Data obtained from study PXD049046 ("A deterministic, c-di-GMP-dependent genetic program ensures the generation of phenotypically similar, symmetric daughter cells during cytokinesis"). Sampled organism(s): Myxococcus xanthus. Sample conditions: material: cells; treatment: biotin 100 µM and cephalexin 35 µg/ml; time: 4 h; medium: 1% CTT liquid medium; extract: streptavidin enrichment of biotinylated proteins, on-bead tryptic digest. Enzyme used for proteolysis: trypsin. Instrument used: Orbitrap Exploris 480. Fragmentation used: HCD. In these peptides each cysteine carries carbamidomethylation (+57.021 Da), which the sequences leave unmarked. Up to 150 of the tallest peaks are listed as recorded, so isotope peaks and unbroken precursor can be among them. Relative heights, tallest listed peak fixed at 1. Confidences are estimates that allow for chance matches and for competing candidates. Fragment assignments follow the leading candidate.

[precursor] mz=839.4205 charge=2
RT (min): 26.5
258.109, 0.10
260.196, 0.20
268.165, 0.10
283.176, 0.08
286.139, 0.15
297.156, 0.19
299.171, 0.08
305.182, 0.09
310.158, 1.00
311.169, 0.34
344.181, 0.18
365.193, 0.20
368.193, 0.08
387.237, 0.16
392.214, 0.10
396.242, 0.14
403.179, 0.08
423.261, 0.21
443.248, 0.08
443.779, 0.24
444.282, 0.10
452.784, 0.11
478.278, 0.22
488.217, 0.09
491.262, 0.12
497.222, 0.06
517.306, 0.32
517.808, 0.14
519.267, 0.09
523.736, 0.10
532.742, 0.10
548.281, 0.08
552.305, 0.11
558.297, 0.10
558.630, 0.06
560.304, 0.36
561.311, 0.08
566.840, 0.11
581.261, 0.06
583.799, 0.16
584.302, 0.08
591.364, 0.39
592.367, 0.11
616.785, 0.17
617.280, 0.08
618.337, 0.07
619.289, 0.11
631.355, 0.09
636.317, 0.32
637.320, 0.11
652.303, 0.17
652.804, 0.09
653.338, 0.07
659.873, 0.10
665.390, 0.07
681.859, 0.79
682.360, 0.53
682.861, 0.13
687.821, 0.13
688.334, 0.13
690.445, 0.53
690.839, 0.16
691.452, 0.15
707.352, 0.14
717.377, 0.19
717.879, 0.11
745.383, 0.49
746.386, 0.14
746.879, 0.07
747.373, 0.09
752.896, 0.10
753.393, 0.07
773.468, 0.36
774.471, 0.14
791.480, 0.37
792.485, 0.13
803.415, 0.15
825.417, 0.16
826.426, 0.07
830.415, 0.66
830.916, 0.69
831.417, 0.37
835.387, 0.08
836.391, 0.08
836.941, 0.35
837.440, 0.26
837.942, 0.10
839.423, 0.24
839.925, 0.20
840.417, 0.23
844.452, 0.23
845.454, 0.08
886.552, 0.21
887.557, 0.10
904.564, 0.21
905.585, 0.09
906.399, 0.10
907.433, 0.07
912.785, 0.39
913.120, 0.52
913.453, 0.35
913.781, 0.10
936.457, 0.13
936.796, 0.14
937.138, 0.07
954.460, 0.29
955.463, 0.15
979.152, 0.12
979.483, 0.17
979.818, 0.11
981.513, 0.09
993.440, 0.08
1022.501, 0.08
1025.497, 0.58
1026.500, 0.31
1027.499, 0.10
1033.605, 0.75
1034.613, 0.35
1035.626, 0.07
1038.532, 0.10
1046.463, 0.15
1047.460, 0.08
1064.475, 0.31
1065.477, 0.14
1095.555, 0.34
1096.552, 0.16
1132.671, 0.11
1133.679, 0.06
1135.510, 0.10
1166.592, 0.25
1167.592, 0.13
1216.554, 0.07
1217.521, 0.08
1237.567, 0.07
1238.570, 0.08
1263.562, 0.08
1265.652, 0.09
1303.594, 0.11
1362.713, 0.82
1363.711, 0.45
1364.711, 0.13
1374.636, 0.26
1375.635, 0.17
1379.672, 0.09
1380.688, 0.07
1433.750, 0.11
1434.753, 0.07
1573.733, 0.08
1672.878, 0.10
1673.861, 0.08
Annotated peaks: 260.196 y2, 299.171 b3, 423.261 y3, 552.305 y4, 619.289 b9-H2O²⁺, 636.317 b4-NH3, 637.320 b4-NH3 13C, 653.338 b4, 665.390 y5, 707.352 b5-NH3, 825.417 y6, 826.426 y6 13C, 830.415 prec-H2O²⁺, 830.916 prec-H2O²⁺ 13C, 831.417 prec-H2O²⁺ 13C2, 836.391 b6-NH3, 839.423 prec²⁺, 839.925 prec²⁺ 13C, 936.457 y7-H2O, 954.460 y7, 955.463 y7 13C, 1025.497 y8, 1026.500 y8 13C, 1027.499 y8 13C2, 1237.567 b9-H2O, 1238.570 b9-H2O 13C, 1379.672 y9
Ranked matches:
#1 QGLK[Biotin]AECLEYIK (0.90)
Formula: C74H120N18O22S2; Calculated mass: 1676.8266 Da; Precursor mass error: -0.1 ppm; Backbone bonds with an ion: 8 of 11; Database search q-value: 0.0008; From protein: Antibiotic synthesis protein MbtH (BHS09_15075, A0A4Y6DGP1); Stretches of unproven order: Q1-L3, I11-K12